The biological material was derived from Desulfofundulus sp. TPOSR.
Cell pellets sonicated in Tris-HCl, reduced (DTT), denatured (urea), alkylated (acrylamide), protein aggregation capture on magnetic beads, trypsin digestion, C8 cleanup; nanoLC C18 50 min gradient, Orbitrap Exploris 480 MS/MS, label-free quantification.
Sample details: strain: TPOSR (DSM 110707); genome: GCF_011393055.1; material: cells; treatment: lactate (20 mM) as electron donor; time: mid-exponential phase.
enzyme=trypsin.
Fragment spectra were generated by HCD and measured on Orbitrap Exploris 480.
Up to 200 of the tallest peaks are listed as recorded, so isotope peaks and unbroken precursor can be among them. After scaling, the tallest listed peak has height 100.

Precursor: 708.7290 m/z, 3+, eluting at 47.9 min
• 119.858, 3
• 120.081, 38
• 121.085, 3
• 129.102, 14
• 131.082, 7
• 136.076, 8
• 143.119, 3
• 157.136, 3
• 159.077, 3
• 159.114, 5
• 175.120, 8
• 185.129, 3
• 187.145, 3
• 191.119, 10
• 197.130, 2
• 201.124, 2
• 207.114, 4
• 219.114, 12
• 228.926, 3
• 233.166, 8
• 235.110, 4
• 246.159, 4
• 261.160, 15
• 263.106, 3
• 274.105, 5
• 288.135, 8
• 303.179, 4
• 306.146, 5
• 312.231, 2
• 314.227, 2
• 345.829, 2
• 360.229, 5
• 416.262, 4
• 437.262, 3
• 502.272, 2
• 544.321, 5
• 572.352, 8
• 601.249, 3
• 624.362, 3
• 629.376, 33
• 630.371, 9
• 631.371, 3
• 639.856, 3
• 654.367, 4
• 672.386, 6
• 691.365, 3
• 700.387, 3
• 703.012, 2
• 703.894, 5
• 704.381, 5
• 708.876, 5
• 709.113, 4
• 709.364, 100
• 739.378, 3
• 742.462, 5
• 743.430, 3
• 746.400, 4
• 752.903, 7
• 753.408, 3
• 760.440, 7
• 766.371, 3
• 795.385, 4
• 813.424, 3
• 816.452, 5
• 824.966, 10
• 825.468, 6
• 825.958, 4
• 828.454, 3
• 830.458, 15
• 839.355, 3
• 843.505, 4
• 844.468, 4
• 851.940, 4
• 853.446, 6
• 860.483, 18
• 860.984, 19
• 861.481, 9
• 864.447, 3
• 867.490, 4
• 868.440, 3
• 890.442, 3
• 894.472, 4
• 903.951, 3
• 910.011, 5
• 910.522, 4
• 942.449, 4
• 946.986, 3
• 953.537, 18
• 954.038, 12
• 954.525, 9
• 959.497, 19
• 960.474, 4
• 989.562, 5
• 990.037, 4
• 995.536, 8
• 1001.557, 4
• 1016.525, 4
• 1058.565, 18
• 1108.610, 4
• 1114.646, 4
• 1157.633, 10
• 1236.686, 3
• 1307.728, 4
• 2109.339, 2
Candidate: FASVAELVAQIQKDIHQAR, firm, 99%
PTMs: none
Chemical formula: C94H154N28O28
Monoisotopic mass: 2123.1487 Da
Share of listed intensity explained: 32%
Bond coverage: 15 of 18
Measured neutral mass: 2123.165 Da
Annotation:
175.120 → y1
246.159 → y2
624.362 → y5
739.378 → y6
867.490 → y7
995.536 → y8
1108.610 → y9
1236.686 → y10
1307.728 → y11
654.367 → y11^2
703.894 → y12^2
760.440 → y13^2
824.966 → y14^2
860.483 → y15^2
910.011 → y16^2
953.537 → y17^2
219.114 → b2
306.146 → b3
1016.525 → b10
816.452 → y14-17^2
288.135 → b3-18
191.119 → a2
120.081 → imm. F
121.085 → imm. F isotope
825.468 → y14^2 isotope
860.984 → y15^2 isotope
861.481 → y15^2 2nd isotope
954.038 → y17^2 isotope